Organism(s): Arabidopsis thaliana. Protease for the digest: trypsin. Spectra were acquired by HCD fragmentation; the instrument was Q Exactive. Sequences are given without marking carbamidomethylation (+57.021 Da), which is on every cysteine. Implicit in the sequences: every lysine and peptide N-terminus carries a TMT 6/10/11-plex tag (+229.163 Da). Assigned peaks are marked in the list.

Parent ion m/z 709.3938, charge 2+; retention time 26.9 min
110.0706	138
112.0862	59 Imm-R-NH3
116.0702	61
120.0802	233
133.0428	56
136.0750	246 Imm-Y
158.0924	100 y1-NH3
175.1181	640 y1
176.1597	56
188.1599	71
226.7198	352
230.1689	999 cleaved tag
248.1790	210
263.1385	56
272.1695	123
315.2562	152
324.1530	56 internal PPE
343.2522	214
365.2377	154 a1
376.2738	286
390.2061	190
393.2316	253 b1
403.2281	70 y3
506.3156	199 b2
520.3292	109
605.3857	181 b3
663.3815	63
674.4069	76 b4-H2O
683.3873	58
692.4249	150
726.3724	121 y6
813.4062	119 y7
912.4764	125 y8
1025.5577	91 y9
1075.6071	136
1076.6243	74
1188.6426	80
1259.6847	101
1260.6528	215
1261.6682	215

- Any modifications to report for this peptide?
  No, none to report.

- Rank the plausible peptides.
  YLVSPPEIDR (prob. 99%)

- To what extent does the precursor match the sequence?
  -6.0 ppm, based on a calculated m/z of 709.3981.

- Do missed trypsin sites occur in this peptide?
  Missed cleavages: none.